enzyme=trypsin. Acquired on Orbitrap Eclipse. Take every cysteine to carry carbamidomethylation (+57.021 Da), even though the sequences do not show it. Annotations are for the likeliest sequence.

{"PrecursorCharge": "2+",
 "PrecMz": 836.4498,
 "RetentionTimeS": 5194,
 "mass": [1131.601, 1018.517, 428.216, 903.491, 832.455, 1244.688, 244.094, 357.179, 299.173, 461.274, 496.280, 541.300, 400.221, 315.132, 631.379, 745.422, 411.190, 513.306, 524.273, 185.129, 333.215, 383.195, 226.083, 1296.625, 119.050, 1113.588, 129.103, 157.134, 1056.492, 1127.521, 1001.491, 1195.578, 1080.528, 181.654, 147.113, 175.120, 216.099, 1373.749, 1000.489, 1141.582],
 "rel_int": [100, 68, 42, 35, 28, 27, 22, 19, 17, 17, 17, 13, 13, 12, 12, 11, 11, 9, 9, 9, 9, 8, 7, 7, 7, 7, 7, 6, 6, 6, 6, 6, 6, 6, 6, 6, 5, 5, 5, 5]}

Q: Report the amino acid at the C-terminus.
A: K = lysine.

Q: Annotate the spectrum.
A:
147.113 → y1 +K
333.215 → y3 +SV
461.274 → y5 +GA
631.379 → y7 +GL
745.422 → y8 +N
832.455 → y9 +S
903.491 → y10 +A
1018.517 → y11 +D
1131.601 → y12 +L
1244.688 → y13 +I
185.129 → b2 +LA
299.173 → b3 +N
428.216 → b4 +E
541.300 → b5 +I
129.103 → y1-H2O
1001.491 → y11-NH3
1113.588 → y12-H2O
411.190 → b4-NH3
524.273 → b5-NH3
1080.528 → b11-H2O
157.134 → a2
400.221 → a4
513.306 → a5
216.099 → int(GAS)
226.083 → int(NE-H2O)
244.094 → int(NE)
315.132 → int(ANE)
357.179 → int(NEI)

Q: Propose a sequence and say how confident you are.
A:
- LANEILDASNGLGASVK (prob. 0.99)